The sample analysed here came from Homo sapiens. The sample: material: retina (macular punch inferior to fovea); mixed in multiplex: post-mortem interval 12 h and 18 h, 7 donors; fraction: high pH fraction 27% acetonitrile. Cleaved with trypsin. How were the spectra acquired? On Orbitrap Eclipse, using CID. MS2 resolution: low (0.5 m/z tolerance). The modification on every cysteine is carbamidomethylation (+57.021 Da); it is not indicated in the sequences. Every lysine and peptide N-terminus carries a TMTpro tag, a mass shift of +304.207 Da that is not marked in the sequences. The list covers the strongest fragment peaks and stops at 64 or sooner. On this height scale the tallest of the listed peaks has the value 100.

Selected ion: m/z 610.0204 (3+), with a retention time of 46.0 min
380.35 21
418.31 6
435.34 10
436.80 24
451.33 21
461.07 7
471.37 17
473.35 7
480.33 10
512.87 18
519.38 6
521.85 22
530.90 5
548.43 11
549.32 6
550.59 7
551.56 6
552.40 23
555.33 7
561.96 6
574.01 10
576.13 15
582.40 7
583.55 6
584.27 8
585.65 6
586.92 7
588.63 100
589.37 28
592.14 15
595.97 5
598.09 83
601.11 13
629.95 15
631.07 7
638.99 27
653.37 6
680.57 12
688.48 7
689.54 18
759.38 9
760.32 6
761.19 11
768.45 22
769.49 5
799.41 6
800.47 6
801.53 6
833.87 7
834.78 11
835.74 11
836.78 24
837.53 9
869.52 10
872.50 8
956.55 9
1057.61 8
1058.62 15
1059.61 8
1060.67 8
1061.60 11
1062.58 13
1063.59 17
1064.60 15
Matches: {"HFVALSTN(+0.98)TTK": 0.99}
Elemental formula: C70[13C]14H136N16[15N]4O24
Mass error: +0.3 ppm
Share of listed intensity explained: 49%
Organism: Homo sapiens
Precursor neutral mass: 1827.039 Da
Fragment matches: [(451.33, "y1"), (552.40, "y2"), (653.37, "y3"), (768.45, "y4"), (869.52, "y5"), (435.34, "y5^2+"), (956.55, "y6"), (589.37, "b2"), (688.48, "b3"), (759.38, "b4"), (380.35, "b4^2+"), (872.50, "b5"), (436.80, "b5^2+"), (480.33, "b6^2+"), (1060.67, "b7"), (530.90, "b7^2+"), (588.63, "b8^2+"), (638.99, "b9^2+"), (689.54, "b10^2+"), (471.37, "b6-18^2+"), (521.85, "b7-18^2+"), (629.95, "b9-18^2+"), (680.57, "b10-18^2+"), (769.49, "y4 M+1")]